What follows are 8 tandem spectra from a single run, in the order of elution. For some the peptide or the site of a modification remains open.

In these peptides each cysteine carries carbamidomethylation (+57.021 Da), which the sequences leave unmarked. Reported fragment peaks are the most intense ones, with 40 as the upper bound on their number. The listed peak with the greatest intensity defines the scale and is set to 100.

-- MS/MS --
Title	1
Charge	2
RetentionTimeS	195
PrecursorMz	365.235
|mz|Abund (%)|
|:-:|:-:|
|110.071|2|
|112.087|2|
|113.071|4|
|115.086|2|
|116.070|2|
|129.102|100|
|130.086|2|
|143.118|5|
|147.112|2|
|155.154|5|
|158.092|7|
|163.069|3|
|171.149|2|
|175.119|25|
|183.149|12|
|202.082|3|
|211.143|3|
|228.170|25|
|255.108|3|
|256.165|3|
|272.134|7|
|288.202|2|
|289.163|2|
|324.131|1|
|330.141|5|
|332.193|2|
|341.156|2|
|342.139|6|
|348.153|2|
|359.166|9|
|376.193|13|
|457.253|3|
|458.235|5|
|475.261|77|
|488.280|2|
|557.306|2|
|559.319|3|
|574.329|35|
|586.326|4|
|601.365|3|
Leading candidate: KVIGANK - 0.40 or KVLGANK - 0.05
I/L variants: identical fragment masses.
Ions assigned for the first candidate:
- 129.102: y1-H2O
- 130.086: y1-NH3
- 147.112: y1
- 211.143: b2-NH3
- 228.170: b2
- 332.193: y3
- 601.365: y6

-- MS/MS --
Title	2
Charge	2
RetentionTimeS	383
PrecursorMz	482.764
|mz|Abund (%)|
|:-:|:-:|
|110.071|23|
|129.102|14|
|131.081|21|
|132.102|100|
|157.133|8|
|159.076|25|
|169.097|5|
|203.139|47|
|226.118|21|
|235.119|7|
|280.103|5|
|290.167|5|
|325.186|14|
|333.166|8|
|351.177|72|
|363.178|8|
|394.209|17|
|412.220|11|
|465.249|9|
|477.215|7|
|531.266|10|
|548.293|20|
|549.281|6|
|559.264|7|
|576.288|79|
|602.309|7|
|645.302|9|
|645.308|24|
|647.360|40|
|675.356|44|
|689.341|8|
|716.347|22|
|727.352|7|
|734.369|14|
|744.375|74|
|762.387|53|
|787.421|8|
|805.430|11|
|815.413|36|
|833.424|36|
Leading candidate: no peptide assigned

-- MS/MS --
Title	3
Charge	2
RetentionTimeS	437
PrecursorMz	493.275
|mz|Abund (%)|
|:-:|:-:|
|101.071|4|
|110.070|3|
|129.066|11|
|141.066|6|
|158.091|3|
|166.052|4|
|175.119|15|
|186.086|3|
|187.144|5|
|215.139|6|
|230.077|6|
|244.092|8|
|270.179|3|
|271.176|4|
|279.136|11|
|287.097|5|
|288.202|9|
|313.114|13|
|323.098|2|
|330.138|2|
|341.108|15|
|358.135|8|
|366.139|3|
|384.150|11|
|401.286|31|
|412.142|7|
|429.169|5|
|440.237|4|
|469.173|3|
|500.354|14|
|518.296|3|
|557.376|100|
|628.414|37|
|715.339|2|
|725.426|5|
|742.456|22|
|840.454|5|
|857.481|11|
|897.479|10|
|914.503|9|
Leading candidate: unassigned

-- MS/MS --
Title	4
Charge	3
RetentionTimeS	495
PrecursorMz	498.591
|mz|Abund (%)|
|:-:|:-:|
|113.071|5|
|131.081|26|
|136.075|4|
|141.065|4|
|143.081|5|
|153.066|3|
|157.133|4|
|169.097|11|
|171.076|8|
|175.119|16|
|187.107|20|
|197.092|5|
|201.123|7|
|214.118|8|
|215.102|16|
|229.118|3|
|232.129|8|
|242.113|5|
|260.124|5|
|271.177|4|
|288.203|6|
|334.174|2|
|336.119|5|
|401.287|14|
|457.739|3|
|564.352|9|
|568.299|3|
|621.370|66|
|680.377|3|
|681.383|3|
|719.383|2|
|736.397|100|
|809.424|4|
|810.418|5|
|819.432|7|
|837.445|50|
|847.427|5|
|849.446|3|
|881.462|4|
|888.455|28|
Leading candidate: unidentified

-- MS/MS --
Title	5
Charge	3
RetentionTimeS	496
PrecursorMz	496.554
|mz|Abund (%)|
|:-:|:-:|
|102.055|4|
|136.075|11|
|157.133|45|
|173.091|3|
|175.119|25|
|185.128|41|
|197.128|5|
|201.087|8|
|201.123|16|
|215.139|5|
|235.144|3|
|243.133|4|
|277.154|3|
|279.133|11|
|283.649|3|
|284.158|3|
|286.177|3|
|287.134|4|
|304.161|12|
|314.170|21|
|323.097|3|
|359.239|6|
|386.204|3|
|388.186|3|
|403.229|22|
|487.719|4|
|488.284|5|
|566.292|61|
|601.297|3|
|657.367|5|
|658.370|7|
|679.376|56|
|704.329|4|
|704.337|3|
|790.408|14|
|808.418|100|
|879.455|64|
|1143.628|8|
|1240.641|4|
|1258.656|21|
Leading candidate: no reliable match

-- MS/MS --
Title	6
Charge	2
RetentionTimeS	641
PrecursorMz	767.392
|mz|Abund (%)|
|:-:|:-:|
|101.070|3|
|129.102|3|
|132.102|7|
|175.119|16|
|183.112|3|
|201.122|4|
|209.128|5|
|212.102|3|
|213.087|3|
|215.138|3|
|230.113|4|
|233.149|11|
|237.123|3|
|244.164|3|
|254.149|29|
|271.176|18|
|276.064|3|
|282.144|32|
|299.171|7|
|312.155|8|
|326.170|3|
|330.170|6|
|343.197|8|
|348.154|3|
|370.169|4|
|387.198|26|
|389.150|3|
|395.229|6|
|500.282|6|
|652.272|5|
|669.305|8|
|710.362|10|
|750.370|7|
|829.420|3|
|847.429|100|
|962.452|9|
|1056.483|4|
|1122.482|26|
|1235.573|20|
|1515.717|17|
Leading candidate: no peptide assigned

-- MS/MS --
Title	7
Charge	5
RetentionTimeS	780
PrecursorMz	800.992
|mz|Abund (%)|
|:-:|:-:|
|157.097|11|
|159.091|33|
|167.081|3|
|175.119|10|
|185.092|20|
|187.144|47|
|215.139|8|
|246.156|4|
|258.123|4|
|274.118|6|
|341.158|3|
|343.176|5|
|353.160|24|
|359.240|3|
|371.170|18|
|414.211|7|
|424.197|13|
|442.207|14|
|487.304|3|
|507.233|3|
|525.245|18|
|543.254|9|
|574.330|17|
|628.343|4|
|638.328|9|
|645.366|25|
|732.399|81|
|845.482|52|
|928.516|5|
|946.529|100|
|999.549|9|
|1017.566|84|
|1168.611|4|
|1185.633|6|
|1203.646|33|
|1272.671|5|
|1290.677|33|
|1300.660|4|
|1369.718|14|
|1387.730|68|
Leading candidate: not identified

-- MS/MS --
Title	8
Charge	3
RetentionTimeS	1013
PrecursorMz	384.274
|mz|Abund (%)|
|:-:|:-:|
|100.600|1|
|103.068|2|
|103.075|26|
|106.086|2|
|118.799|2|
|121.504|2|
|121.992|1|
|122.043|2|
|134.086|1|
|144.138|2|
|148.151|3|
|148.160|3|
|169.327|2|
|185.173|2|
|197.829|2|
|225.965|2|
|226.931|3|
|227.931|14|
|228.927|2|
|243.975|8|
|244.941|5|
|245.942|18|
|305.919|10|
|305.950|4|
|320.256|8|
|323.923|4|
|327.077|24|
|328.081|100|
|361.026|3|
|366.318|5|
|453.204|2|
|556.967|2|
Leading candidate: unidentified

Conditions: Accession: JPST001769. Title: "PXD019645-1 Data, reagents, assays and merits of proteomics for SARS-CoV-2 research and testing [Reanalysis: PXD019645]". The sample was digested using trypsin. Acquisition was done on Orbitrap Fusion Lumos.